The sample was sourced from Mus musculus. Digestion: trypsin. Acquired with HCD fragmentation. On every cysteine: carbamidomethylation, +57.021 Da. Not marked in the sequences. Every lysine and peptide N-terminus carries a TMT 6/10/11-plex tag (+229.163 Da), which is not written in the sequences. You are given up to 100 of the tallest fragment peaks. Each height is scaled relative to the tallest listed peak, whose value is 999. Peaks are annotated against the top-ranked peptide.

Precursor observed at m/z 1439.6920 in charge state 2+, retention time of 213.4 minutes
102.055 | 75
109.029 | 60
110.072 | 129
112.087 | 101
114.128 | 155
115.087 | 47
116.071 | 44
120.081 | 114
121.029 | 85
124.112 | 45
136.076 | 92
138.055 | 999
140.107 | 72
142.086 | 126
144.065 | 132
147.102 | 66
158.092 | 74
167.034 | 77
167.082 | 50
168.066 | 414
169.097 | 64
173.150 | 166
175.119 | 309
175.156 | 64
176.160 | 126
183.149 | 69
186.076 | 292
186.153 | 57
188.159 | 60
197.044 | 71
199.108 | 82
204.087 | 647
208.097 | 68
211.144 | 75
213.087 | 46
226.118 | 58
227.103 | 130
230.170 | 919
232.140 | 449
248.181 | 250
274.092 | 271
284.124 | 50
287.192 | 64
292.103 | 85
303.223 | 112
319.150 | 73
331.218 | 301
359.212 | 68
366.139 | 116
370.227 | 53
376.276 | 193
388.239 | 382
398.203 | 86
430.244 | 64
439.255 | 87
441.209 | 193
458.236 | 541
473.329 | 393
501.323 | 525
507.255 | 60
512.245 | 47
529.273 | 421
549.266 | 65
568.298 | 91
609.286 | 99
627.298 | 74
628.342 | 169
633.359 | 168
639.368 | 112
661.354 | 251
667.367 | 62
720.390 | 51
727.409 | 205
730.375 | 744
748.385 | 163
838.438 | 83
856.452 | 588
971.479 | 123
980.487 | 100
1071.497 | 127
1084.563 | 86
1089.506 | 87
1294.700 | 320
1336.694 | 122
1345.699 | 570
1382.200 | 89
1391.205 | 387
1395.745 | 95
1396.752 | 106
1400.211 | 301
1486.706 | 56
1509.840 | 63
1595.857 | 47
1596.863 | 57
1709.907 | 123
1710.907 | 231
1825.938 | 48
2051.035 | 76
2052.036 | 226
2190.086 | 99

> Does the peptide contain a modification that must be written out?
Yes. The peptide carries the following: phosphorylation on S5.

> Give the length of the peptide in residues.
The peptide is 24 residues long.

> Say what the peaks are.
{"230.170": "whole tag", "730.375": "b5-H3PO4+", "856.452": "y8+", "458.236": "y4+", "501.323": "b3+", "232.140": "y2+", "529.273": "y5+", "473.329": "a3+", "388.239": "b2+", "1294.700": "y12+", "175.119": "y1+", "331.218": "b1+", "661.354": "b4+", "1710.907": "y16+ isotope", "727.409": "y7+", "441.209": "y4-NH3+", "628.342": "y6+", "633.359": "a4+", "1071.497": "b8-H3PO4+", "1709.907": "y16+", "971.479": "y9+", "303.223": "a1+", "1396.752": "y13+ isotope", "112.087": "immonium R-NH3", "1395.745": "y13+", "568.298": "int. PLLDE", "439.255": "int. PLLD", "1084.563": "y10+", "838.438": "y8-H2O+", "2051.035": "y19+", "102.055": "immonium E", "158.092": "y1-NH3+", "667.367": "int. PLLDEV", "1596.863": "y15+ isotope", "1486.706": "b12-H3PO4+", "370.227": "b2-H2O+", "284.124": "int. PEG", "512.245": "y5-NH3+", "1595.857": "y15+"}

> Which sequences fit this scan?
{"TGLCS[+79.9663]PEDNSLTPLLDEVVAPEGR": "almost certain, 98%"}

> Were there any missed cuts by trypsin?
No.